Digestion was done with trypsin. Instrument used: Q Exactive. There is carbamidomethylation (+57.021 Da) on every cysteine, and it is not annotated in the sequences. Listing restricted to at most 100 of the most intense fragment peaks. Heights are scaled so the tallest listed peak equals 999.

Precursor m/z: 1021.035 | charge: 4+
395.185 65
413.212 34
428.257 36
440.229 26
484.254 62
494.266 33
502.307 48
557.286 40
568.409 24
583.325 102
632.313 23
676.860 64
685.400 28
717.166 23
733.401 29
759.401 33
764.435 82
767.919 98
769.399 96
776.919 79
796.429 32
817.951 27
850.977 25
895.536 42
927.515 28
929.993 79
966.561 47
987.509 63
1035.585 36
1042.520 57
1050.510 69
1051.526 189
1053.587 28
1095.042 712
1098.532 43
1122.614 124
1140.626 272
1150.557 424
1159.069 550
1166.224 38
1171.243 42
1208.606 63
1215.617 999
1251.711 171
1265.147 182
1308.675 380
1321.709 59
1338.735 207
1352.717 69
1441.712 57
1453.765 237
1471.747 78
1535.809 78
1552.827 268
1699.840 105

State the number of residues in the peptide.
Peptide length = 38 residues.

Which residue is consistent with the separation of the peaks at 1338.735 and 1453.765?
The two peaks differ by 115.030; this matches aspartate (D), residue mass 115.027.

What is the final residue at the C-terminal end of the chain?
It is lysine (K).

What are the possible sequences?
VNITEKPIASSPDLSVLQSEDSAFVDSPYKVYVGNLAK, probability 99%

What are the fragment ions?
428.257 = b4, 502.307 = y5, 557.286 = b5, 676.860 = b13^2, 685.400 = b6, 733.401 = b14^2, 764.435 = y7, 767.919 = b15-H2O^2, 776.919 = b15^2, 817.951 = b16-NH3^2, 895.536 = b8, 966.561 = b9, 1035.585 = b10-H2O, 1042.520 = y19-H2O^2, 1051.526 = y19^2, 1053.587 = b10, 1095.042 = y20^2, 1122.614 = b11-H2O, 1140.626 = b11, 1150.557 = y21-NH3^2, 1159.069 = y21^2, 1215.617 = y22^2, 1251.711 = y11, 1265.147 = b24^2, 1308.675 = y24^2, 1321.709 = y12-NH3, 1338.735 = y12, 1352.717 = b13, 1453.765 = y13, 1535.809 = b15-NH3, 1552.827 = b15

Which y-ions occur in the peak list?
y5, y7, y11, y12, y13, y19, y20, y21, y22 and y24.

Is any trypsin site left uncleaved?
The sequence shows 1: after K30.

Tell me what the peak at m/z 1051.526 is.
For m/z 1051.526, the assignment is y19^2: the last 19 residues (EDSAFVDSPYKVYVGNLAK), charge 2+.

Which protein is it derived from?
Small ribosomal subunit protein cS22 (PSRP2, Q8VYM4), residues 149 to 186; number of other genes with the same peptide: 2.